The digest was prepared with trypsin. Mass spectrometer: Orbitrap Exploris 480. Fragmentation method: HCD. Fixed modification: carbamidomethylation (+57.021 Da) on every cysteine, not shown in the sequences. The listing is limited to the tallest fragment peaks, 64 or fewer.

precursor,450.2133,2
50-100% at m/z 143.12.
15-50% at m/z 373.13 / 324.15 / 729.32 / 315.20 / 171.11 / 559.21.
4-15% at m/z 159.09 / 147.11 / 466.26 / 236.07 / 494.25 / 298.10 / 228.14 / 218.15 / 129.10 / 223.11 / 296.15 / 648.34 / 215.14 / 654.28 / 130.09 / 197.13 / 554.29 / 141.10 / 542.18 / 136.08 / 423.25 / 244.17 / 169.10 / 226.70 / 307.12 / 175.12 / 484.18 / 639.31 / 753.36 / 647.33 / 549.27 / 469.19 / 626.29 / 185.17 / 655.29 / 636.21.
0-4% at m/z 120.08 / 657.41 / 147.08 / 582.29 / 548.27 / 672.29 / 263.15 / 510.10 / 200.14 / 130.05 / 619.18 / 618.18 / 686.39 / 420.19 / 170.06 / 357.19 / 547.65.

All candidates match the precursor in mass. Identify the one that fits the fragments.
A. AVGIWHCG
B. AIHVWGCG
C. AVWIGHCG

A. A count of matched b and y ions gives 7 for A, 1 for B and 5 for C.

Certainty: 0.98
Annotation: 143.12 is a2 | 373.13 is y3 | 324.15 is internal WH | 729.32 is y6 | 171.11 is b2 | 559.21 is y4 | 159.09 is immonium W | 236.07 is y2 | 494.25 is internal GIWH | 298.10 is internal HC | 228.14 is b3 | 296.15 is internal WH-CO | 484.18 is internal WHC | 672.29 is y5 | 200.14 is a3 | 357.19 is internal GIW